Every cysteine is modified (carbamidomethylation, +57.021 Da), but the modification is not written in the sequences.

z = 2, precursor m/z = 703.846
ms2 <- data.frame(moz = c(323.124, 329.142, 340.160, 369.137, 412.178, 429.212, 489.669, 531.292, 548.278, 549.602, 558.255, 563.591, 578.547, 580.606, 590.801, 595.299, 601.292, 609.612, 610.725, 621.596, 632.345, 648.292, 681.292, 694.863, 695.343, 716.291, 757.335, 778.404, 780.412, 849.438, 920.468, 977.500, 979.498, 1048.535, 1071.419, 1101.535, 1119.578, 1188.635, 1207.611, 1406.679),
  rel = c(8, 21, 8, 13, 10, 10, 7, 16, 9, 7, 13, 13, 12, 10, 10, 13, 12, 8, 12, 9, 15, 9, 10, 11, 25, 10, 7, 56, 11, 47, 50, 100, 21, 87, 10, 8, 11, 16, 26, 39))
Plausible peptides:
1. EASAAGAAFLADNAK | highly likely, 90%
Modifications: none | Molecular formula: C60H95N17O22 | Calculated mass: 1405.6838 Da | Order not fixed by the main ion series: E1-S3, F9-K15
Peak assignments: 778.404 y7, 849.438 y8 +A, 920.468 y9 +A, 977.500 y10 +G, 1048.535 y11 +A, 1119.578 y12 +A, 558.255 b7, 429.212 y4-H2O, 595.299 y13-NH3++, 412.178 b5-H2O, 695.343 prec-NH3++, 1406.679 prec

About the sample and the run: The proteins were cleaved with trypsin. Acquired on timsTOF Pro.